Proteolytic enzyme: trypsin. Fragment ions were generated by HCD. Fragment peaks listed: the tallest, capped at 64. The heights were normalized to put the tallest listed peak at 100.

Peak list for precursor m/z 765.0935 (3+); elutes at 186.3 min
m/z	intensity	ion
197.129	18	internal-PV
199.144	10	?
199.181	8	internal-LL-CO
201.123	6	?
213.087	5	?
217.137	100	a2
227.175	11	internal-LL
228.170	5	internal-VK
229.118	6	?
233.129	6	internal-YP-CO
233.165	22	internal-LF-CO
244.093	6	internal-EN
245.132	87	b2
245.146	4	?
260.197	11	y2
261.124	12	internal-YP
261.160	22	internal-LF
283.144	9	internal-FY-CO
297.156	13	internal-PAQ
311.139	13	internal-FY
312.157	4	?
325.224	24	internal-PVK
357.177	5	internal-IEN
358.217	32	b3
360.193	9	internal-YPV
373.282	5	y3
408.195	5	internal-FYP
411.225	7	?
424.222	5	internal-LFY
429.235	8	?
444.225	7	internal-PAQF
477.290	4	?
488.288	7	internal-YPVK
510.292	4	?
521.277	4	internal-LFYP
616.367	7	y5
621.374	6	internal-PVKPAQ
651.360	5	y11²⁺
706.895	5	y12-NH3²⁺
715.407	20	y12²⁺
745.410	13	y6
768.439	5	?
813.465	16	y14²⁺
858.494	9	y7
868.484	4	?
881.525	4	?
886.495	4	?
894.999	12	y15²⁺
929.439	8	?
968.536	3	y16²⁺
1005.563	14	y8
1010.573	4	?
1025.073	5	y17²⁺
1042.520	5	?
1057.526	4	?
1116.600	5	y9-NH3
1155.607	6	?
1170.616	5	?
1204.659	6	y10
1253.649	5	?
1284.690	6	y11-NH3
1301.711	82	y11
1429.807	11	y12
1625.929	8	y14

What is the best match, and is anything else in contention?
MLLFYPVKPAQFIENELLK [99%]

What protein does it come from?
Uncharacterized protein (CT1924, Q8KB65), residues 131 to 149.

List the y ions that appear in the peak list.
y2, y3, y5, y6, y7, y8, y10, y11, y12, y14, y15, y16 and y17.

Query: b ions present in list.
b2 and b3.

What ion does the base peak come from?
The peak at m/z 217.137 belongs to a2, i.e. the first 2 residues (ML), charge 1+, minus CO.